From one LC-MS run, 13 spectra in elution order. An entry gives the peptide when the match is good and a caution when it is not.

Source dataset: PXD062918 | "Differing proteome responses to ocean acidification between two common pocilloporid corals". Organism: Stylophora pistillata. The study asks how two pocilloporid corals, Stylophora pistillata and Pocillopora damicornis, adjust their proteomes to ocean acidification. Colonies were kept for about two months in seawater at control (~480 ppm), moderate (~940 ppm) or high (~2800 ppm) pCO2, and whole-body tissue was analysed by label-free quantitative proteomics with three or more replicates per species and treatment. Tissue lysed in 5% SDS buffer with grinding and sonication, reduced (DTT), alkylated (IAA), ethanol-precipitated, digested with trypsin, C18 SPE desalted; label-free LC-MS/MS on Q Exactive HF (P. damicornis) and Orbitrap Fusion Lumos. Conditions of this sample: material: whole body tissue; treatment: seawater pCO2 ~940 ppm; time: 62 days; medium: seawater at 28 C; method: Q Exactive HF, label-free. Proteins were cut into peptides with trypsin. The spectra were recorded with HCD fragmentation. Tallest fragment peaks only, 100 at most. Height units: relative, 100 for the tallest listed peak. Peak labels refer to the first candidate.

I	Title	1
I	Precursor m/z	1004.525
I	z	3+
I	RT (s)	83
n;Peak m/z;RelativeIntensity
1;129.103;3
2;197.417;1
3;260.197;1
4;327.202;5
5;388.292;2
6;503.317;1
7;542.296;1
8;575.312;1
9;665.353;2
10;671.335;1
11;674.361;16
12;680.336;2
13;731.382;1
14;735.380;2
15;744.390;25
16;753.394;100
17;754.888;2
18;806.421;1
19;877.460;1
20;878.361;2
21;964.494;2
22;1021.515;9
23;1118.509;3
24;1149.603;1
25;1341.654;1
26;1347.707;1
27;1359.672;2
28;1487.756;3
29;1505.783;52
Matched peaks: no assignments
Likeliest peptide: not identified

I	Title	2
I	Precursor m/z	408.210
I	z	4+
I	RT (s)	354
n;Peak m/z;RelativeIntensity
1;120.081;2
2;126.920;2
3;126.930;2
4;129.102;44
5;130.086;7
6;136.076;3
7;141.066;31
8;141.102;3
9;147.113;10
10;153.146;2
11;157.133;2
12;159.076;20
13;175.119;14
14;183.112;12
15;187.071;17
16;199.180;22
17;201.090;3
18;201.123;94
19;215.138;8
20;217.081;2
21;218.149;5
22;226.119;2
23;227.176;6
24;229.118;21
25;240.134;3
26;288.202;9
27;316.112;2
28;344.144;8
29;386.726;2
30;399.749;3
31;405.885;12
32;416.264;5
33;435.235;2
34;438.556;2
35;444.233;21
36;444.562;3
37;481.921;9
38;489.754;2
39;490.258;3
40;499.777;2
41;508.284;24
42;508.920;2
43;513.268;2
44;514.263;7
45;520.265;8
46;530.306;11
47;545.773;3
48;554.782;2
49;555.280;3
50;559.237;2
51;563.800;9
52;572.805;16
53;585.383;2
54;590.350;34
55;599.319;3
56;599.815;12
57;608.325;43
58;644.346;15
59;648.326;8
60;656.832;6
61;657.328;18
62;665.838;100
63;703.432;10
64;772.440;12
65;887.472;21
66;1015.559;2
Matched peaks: no assignments
Likeliest peptide: not identified

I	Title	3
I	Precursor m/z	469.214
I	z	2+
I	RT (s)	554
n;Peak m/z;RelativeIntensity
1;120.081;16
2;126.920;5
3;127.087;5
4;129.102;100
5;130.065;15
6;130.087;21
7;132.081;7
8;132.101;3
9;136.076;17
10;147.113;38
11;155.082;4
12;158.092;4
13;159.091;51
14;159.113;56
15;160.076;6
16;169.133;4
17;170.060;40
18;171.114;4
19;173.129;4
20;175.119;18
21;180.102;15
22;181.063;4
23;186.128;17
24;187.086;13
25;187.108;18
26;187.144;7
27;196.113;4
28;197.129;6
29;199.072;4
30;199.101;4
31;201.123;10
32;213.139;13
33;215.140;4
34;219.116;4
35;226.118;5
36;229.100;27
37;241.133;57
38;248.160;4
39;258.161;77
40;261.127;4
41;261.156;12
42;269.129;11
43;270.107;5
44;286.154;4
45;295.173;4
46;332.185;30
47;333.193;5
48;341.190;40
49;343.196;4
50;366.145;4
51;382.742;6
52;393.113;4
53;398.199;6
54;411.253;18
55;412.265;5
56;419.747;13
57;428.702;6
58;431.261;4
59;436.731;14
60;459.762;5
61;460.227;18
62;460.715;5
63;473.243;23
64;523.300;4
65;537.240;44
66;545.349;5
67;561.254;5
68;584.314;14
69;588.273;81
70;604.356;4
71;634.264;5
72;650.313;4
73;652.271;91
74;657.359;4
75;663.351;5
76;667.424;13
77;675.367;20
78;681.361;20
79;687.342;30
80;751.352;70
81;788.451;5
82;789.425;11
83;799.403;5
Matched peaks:
652.271,y(6)
588.273,y(6)-64
258.161,a(2)
751.352,y(7)
159.091,imm. W
537.240,y(5)
687.342,y(7)-64
175.119,y(1)
269.129,y(5)^2+
634.264,y(6)-18
333.193,y(3)
158.092,y(1)-17
286.154,b(2)
Likeliest peptide: WVDGM[Oxidation]SAR
Estimated probability: 75%
Other candidates: something else - 25%

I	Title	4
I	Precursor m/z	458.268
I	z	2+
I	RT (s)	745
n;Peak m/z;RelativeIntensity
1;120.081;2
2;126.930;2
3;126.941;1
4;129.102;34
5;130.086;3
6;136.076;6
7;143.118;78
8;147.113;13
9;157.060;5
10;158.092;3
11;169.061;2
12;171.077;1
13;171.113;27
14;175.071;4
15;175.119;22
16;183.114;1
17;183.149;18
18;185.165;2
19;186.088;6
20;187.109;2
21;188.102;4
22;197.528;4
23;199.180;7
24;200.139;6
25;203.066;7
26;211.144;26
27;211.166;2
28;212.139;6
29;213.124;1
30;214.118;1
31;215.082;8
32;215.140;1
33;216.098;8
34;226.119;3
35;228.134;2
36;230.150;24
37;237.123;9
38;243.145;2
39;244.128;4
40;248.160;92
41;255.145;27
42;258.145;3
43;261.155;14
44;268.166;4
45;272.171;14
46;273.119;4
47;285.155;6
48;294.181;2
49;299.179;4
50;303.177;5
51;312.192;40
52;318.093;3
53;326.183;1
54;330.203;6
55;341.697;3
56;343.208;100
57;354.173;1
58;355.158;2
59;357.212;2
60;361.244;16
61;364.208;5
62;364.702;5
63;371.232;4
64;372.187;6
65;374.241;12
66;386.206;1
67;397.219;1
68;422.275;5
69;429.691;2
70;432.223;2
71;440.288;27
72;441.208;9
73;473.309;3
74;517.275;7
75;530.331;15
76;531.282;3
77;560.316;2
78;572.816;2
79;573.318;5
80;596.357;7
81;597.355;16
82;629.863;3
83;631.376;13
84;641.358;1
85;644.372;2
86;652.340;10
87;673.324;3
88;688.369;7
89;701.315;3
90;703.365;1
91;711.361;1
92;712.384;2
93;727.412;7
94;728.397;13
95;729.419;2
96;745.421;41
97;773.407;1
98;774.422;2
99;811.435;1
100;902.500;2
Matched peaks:
143.118,a(2)
745.421,y(7)
129.102,y(1)-18
171.113,b(2)
530.331,y(5)
261.155,y(2)
728.397,y(7)-17
147.113,y(1)
631.376,y(6)
374.241,y(3)
727.412,y(7)-18
285.155,b(3)
372.187,int VNTG
364.208,y(7)-18^2+
364.702,y(7)-17^2+
273.119,int NTG
244.128,y(2)-17
371.232,int TGVL
130.086,y(1)-17
473.309,y(4)
258.145,int TGV
357.212,y(3)-17
243.145,y(2)-18
386.206,b(4)
Likeliest peptide: AVNTGVLNK
Estimated probability: 99%
Molecular formula: C39H70N12O13; Monoisotopic mass: 914.5185 Da; Bond coverage: 7 of 8; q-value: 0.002

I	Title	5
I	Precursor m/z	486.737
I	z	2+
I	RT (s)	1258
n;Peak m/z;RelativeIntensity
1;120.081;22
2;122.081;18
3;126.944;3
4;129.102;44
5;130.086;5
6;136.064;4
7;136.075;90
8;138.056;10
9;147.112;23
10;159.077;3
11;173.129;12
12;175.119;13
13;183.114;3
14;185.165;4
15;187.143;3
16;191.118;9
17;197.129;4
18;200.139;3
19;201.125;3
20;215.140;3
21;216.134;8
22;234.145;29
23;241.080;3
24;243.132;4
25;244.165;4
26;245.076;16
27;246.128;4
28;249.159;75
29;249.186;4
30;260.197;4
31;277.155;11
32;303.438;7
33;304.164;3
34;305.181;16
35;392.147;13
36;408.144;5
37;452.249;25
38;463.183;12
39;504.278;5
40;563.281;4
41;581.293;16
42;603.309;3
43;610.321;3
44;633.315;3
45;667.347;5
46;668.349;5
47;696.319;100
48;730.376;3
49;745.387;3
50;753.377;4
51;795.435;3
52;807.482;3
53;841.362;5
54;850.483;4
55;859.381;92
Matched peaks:
696.319,y(6)
859.381,y(7)
136.075,imm. Y
249.159,a(2)
129.102,y(1)-18
234.145,y(2)
452.249,y(4)
147.112,y(1)
120.081,imm. F
305.181,y(3)
245.076,int DE
581.293,y(5)
392.147,int DEF
463.183,int DEFA
277.155,b(2)
216.134,y(2)-18
130.086,y(1)-17
563.281,y(5)-18
159.077,int AS
Likeliest peptide: IYDEFASK
Estimated probability: 99%
Molecular formula: C45H65N9O15; Monoisotopic mass: 971.4600 Da; Bond coverage: 7 of 7; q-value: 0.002

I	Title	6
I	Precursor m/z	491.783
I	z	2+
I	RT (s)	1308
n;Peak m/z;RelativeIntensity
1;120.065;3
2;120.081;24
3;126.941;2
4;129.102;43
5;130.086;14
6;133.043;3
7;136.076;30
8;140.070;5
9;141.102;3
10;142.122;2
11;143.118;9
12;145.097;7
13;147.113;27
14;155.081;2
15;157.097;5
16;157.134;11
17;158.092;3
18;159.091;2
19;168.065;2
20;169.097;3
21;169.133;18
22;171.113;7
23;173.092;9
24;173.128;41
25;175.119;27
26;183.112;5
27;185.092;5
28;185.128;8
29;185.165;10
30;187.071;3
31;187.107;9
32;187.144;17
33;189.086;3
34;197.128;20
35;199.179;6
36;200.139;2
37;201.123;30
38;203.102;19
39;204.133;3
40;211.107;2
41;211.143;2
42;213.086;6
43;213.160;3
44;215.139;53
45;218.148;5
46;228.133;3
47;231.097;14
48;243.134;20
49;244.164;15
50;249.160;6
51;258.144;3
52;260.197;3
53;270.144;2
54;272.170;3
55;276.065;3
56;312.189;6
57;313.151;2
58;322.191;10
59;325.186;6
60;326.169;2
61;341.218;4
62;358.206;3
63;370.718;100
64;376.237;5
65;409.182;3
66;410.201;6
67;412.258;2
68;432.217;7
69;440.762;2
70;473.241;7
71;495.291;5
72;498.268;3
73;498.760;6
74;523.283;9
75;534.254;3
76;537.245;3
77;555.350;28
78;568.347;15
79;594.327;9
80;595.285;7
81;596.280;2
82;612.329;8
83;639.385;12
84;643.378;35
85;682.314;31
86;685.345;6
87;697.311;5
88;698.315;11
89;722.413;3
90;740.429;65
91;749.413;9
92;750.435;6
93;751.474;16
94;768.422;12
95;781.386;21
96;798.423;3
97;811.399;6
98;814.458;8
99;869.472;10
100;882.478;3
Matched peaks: no assignments
Likeliest peptide: unassigned

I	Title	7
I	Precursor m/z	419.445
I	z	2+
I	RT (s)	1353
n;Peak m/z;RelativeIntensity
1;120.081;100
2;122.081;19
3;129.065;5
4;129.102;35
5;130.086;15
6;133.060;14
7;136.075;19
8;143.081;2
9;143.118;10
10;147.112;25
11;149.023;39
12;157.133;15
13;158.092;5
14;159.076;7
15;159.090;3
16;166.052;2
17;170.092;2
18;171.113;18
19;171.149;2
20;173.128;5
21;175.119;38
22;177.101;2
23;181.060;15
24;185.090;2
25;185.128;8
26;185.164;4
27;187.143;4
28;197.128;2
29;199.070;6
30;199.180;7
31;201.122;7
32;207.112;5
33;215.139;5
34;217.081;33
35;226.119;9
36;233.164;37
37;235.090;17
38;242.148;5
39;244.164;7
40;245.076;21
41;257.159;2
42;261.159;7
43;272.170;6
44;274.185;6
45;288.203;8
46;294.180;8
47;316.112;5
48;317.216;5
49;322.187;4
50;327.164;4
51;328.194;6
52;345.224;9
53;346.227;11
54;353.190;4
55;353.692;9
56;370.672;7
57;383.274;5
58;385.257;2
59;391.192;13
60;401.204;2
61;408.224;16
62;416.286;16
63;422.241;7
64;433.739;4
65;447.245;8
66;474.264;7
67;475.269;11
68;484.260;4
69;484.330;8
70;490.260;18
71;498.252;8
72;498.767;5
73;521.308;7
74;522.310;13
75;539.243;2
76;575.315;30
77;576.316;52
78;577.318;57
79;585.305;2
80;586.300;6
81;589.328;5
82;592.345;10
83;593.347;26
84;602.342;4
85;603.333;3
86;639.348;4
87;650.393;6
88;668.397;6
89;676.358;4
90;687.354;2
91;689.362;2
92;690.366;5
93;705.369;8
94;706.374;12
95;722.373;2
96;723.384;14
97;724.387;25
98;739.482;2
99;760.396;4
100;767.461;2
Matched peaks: no assignments
Likeliest peptide: unidentified

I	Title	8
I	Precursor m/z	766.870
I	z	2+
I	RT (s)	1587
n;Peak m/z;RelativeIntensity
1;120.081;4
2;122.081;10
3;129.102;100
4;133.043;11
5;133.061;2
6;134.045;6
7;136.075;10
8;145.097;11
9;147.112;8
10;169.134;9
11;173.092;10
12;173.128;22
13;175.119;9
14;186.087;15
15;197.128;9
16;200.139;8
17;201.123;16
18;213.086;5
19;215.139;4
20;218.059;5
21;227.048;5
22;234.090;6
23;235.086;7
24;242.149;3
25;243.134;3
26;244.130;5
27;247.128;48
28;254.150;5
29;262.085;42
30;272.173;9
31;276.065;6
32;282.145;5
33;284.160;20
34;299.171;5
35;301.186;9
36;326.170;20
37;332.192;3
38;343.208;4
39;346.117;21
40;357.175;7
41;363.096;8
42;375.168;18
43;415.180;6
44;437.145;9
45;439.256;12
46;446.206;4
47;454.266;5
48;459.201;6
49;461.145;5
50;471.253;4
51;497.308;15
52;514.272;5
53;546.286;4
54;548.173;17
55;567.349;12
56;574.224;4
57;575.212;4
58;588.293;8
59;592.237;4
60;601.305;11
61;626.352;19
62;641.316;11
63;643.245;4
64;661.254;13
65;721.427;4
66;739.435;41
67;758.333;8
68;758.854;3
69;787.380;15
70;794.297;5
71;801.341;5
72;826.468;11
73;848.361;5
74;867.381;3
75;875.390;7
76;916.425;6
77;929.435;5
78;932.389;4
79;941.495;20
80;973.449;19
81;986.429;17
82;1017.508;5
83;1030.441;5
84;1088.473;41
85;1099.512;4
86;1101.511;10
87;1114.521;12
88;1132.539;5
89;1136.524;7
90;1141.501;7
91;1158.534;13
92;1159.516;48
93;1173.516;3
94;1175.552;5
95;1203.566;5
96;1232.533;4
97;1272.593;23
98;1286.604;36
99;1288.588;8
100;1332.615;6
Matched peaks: no assignments
Likeliest peptide: unidentified

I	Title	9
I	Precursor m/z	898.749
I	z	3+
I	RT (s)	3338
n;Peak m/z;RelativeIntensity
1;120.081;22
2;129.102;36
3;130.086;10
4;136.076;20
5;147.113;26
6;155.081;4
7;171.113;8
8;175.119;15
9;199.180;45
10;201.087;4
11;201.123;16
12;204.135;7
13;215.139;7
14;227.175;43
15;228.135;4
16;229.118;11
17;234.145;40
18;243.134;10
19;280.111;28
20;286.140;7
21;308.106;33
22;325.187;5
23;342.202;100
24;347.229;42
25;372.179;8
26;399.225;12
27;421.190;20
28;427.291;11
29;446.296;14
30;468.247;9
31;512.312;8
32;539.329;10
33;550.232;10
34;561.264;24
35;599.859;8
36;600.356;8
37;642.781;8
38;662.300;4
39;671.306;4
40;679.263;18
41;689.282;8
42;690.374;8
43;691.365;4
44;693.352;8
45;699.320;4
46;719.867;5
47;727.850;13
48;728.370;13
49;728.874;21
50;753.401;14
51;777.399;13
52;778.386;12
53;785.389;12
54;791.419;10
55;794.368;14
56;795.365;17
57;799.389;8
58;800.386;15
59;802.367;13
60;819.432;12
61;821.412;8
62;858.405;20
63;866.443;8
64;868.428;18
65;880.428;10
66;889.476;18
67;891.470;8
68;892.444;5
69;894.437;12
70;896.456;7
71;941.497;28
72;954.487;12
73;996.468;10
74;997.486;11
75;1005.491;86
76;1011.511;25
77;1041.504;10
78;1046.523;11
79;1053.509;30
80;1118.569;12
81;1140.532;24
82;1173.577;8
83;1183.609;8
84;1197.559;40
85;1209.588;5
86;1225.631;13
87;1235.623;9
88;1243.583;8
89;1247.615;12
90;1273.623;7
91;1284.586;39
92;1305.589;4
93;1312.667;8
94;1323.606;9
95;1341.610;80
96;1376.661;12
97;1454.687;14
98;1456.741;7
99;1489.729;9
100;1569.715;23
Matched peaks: no assignments
Likeliest peptide: none found
Seems to contain ions of: ILDLGSGSGQDC[Carbamidomethyl]FVLSK [z=2] - y(1) 147.113, b(2) 227.175, y(2) 234.145, b(3) 342.202, y(3) 347.229, y(4) 446.296, b(5) 512.312, y(6) 753.401, y(7) 868.428, y(9) 1053.509, y(10) 1140.532, y(11) 1197.559, y(12) 1284.586, y(13) 1341.610, y(14) 1454.687, y(15) 1569.715

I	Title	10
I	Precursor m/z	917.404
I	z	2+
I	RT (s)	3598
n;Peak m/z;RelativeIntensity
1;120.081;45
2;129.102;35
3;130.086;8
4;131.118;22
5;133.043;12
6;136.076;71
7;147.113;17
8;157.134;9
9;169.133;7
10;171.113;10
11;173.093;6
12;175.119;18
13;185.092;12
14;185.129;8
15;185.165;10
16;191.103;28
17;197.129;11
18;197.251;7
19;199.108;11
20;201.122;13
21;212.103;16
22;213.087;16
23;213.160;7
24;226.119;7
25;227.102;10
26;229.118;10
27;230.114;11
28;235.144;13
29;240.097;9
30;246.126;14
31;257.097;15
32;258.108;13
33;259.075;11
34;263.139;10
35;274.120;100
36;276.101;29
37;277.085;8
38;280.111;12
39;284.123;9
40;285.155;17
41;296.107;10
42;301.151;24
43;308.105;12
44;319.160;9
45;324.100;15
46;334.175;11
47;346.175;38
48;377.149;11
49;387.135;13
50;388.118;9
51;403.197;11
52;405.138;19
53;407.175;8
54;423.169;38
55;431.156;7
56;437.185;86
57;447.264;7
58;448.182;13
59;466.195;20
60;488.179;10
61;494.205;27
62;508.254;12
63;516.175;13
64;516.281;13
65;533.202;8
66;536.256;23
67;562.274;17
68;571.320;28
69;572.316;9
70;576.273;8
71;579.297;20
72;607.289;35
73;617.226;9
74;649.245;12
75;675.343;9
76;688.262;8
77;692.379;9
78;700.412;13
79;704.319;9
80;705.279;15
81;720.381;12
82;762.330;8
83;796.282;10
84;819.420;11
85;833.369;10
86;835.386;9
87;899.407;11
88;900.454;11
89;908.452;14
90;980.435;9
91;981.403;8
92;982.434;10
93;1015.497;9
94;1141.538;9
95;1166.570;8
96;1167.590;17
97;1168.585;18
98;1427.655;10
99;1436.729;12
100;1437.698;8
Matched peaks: no assignments
Likeliest peptide: unknown

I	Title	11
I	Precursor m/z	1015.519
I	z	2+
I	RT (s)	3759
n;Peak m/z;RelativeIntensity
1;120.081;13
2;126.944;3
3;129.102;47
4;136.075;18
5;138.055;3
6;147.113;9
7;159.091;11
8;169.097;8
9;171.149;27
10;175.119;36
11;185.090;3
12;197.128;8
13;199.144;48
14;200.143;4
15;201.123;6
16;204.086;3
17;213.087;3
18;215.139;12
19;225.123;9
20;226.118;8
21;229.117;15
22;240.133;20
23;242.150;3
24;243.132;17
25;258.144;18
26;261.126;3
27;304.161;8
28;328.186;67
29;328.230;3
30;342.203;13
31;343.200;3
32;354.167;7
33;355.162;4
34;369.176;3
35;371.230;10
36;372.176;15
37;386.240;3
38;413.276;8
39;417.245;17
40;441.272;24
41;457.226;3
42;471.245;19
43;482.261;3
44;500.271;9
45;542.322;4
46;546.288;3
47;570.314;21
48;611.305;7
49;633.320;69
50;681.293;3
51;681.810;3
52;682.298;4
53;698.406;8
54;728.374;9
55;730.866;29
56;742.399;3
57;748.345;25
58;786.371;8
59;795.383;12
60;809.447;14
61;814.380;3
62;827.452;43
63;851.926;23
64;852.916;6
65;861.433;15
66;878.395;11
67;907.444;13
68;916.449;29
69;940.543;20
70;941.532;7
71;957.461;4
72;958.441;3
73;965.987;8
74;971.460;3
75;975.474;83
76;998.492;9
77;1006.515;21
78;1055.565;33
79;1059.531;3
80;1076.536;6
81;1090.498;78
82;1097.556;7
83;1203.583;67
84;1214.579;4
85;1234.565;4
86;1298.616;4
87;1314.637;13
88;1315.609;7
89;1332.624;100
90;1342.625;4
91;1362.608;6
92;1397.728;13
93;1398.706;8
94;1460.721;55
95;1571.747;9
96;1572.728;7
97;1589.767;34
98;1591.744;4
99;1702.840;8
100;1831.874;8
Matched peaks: no assignments
Likeliest peptide: no confident match

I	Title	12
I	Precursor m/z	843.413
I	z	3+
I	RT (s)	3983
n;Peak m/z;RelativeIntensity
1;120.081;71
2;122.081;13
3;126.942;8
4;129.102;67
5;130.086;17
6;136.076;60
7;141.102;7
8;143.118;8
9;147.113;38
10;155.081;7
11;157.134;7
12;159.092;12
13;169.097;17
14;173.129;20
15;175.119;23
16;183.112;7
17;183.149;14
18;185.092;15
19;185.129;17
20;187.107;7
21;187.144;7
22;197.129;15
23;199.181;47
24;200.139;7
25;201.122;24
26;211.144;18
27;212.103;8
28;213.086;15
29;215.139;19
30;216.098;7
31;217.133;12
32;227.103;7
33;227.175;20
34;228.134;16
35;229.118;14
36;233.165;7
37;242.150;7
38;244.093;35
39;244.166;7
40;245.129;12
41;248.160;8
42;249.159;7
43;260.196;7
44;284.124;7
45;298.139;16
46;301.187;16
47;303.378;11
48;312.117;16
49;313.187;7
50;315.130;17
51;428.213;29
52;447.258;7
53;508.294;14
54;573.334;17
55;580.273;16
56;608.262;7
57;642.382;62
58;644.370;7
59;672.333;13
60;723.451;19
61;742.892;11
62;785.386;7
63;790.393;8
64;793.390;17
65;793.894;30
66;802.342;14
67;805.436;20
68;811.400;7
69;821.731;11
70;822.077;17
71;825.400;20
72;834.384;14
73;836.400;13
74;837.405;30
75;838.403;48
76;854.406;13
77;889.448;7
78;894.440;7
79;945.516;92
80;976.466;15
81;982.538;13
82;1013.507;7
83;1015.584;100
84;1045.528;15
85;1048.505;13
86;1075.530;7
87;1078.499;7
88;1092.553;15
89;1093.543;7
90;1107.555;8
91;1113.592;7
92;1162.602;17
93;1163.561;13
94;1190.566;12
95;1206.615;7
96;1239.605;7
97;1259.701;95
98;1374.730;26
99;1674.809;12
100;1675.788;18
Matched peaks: no assignments
Likeliest peptide: unassigned

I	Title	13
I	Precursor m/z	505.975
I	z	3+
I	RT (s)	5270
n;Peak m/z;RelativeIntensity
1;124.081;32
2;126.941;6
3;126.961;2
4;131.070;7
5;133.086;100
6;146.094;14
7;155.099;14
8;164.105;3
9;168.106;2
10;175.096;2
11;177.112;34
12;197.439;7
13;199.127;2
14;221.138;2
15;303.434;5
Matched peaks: no assignments
Likeliest peptide: none found